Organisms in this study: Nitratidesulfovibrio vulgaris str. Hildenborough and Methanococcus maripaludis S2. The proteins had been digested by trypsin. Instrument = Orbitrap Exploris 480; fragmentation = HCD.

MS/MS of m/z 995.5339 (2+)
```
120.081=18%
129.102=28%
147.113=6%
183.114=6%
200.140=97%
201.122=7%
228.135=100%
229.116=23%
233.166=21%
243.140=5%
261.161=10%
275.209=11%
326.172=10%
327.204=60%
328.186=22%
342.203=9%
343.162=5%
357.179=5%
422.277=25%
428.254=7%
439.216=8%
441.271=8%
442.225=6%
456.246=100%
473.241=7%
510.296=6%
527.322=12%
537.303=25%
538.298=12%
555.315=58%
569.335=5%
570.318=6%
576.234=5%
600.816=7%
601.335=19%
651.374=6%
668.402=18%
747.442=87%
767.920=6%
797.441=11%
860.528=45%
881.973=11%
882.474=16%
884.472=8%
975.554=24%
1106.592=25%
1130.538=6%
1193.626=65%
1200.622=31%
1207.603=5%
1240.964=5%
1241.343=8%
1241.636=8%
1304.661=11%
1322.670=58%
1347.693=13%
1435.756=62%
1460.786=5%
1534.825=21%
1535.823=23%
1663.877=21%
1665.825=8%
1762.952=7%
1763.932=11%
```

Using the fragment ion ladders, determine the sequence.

The precursor's neutral mass is 1989.053 Da, given m/z 995.5339 and charge 2+.

y ladder (C-terminus first), start = water + proton (19.018):
y1 147.113: +128.095 = K
y2 275.209: +128.096 = K
y3 422.277: +147.068 = F
y4 537.303: +115.026 = D
y6 747.442: +210.139 = a gap (could be L/I + P, in either order)
y7 860.528: +113.086 = L/I
y8 975.554: +115.026 = D
y9 1106.592: +131.038 = M
y10 1193.626: +87.034 = S
y11 1322.670: +129.044 = E
y12 1435.756: +113.086 = L/I
y13 1534.825: +99.069 = V
y14 1663.877: +129.052 = E
Remaining mass between the last y ion and MH+: 326.18 = unidentified residues

b series from the N-terminal end, starting value H+ (1.007):
b2 228.135: +227.128 = a gap (could be A + R, or L/I + N, or Q + V, in either order)
b3 327.204: +99.069 = V
b4 456.246: +129.042 = E
b5 555.315: +99.069 = V
b6 668.402: +113.087 = L/I
b7 797.441: +129.039 = E
b8 884.472: +87.031 = S
b10 1130.538: +246.066 = a gap (could be D + M, in either order)

Together the steps give {227.128}VEVLESMDL{210.139}DFKK, with each open stretch written as its mass. Each L may be isoleucine.

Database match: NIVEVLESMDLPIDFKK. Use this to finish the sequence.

227.128: NI, 227.127 by calculation
210.139: PI, 210.137 by calculation
Total: 1989.049 Da calculated, 1989.053 Da from the precursor.

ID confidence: 99%
Annotated peaks: {"120.081": "imm(F)", "129.102": "y1-H2O", "147.113": "y1", "200.140": "a2", "228.135": "b2", "275.209": "y2", "326.172": "internal-DLP", "327.204": "b3", "328.186": "internal-VEV", "342.203": "internal-IVE", "422.277": "y3", "428.254": "a4", "439.216": "b4-NH3", "441.271": "internal-IVEV", "456.246": "b4", "473.241": "internal-PIDF", "527.322": "a5", "537.303": "y4", "555.315": "b5", "601.335": "internal-PIDFK", "651.374": "b6-NH3", "668.402": "b6", "747.442": "y6", "767.920": "y13++", "797.441": "b7", "860.528": "y7", "881.973": "y15++", "882.474": "y15++ M+1", "884.472": "b8", "975.554": "y8", "1106.592": "y9", "1130.538": "b10", "1193.626": "y10", "1304.661": "y11-H2O", "1322.670": "y11", "1435.756": "y12", "1534.825": "y13", "1535.823": "y13 M+1", "1663.877": "y14"}